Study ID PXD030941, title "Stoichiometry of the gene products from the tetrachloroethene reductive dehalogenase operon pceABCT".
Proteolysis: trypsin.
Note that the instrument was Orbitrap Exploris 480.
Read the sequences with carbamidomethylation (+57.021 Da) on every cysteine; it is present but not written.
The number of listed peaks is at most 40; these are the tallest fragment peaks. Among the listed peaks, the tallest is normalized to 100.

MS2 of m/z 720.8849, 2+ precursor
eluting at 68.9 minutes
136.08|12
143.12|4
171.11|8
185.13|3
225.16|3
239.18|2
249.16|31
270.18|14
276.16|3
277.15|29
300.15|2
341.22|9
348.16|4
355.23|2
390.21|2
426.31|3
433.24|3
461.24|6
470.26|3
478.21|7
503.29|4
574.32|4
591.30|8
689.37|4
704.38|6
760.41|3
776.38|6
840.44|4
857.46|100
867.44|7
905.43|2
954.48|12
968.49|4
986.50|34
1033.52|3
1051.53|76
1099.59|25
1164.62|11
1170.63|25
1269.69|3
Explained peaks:
mz,ion
276.16,y2
478.21,y4
591.30,y5
704.38,y6
867.44,y7
954.48,y8
1051.53,y9
1164.62,y10
277.15,b2
574.32,b5
1033.52,y9-H2O
249.16,a2
348.16,internal-PSY
461.24,internal-YLPS
136.08,immonium Y
Best candidate: LYLPSYLLSDEK
Posterior probability: 0.99
Runners-up: none
Mods: none; Molecular formula: C68H105N13O21; Matched intensity: 45%; Bonds covered: 8 of 11; Neutral mass: 1439.755 Da